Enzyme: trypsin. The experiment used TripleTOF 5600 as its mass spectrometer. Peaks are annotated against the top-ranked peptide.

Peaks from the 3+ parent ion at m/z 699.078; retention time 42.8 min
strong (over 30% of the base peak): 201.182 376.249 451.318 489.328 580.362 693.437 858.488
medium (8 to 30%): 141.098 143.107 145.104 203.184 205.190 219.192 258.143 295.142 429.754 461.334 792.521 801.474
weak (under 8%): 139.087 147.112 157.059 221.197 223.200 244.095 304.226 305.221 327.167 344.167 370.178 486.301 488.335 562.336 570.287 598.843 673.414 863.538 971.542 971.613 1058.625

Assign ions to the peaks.
| m/z | ion |
|---|---|
| 451.318 | y1 |
| 580.362 | y2 |
| 693.437 | y3 |
| 792.521 | y4 |
| 863.538 | y5 |
| 376.249 | b1 |
| 489.328 | b2 |
| 673.414 | b4 |
| 801.474 | b5 |
| 858.488 | b6 |
| 1058.625 | b8 |
| 461.334 | a2 |
| 258.143 | internal-GLS |
| 570.287 | internal-PSQGLS |

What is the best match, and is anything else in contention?
[+304.2054]-ALPSQGLSSSAVLEK[+304.2054] 99%

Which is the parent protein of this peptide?
Sphingosine-1-phosphate lyase 1 (SGPL1, O95470), residues 115 to 129.

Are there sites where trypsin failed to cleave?
No.

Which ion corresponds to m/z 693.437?
What appears at m/z 693.437 is y3, namely the last 3 residues (LEK), charge 1+.